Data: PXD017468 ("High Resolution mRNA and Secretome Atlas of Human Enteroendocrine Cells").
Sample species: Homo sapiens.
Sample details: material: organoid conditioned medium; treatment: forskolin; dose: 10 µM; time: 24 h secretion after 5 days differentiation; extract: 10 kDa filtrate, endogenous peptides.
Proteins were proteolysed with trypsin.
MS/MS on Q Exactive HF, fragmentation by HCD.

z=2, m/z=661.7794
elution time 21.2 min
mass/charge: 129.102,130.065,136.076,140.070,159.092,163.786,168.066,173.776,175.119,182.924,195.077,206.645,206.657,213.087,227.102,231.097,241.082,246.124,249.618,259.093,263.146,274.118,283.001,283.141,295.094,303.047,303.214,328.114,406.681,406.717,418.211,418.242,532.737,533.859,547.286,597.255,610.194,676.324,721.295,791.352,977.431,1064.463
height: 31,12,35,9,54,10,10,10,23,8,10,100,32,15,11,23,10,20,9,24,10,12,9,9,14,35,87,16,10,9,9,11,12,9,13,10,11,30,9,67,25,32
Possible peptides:
#1 EESWDEEDKR	very high
Chemical formula: C54H79N15O24; Calculated mass: 1321.5422 Da; Bonds covered: 9 of 9; Precursor neutral mass: 1321.544 Da; Peptide ends: one end was not made by the enzyme; Stretches of unproven order: none
Explained peaks: W immonium at 159.09, y1 at 175.12, a2 at 231.10, b2-H2O at 241.08, int. SW-CO at 246.12, b2 at 259.09, int. SW at 274.12, y2 at 303.21, b3-H2O at 328.11, y3 at 418.24, y8(2+) at 532.74, y4 at 547.29, y9(2+) at 597.26, y5 at 676.32, y6 at 791.35, y7 at 977.43, y8 at 1064.46